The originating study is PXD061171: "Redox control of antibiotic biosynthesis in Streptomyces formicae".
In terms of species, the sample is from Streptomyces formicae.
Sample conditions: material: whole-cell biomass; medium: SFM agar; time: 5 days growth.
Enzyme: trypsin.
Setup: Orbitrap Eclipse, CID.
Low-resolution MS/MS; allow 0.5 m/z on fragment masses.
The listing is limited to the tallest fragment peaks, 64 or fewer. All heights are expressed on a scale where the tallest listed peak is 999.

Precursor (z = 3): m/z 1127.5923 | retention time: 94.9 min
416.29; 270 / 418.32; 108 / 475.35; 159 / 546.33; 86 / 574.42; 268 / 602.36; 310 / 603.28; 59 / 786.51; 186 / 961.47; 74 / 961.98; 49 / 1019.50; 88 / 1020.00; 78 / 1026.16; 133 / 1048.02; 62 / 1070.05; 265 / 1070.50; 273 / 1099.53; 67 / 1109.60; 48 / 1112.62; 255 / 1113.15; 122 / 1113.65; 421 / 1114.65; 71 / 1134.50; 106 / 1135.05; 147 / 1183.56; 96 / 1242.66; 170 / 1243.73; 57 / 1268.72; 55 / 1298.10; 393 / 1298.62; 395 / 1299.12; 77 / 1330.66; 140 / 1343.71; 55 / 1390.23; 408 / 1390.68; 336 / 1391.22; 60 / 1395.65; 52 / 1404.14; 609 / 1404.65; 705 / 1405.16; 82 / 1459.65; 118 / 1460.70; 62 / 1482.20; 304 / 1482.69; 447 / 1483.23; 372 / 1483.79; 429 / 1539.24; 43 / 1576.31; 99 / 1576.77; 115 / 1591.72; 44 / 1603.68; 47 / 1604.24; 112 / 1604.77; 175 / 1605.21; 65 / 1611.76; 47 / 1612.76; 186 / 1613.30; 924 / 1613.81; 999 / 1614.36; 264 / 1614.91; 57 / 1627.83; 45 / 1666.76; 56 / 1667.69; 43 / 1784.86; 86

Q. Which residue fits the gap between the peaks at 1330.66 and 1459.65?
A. The difference is 128.99, which corresponds to glutamate (E), residue mass 129.04.

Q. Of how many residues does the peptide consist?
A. A total of 30 residues.

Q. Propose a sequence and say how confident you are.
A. (+304.21)-LGVPDVLDETPRPVEEFAPGLGADADALGR - almost certain

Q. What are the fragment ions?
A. y(4) = 416.29; b(1) = 418.32; b(2) = 475.35; a(3) = 546.33; b(3) = 574.42; y(6) = 602.36; y(6) isotope = 603.28; b(5) = 786.51; b(15)^2+ = 961.47; y(20)^2+ = 1019.50; b(16)^2+ = 1026.16; y(21)^2+ = 1070.50; b(17)^2+ = 1099.53; y(12) = 1112.62; b(8) = 1113.65; b(8) isotope = 1114.65; y(22)^2+ = 1134.50; y(13) or b(19)^2+ = 1183.56; b(9) = 1242.66; b(9) isotope = 1243.73; b(21)^2+ = 1268.72; y(25)^2+ = 1298.62; y(14) = 1330.66; b(10) = 1343.71; b(24)^2+ = 1390.23; y(27)^2+ = 1404.65; y(15) = 1459.65; y(15) isotope = 1460.70; y(29)^2+ = 1482.69; b(26)^2+ = 1483.23; b(29)^2+ = 1604.24; y(18) = 1784.86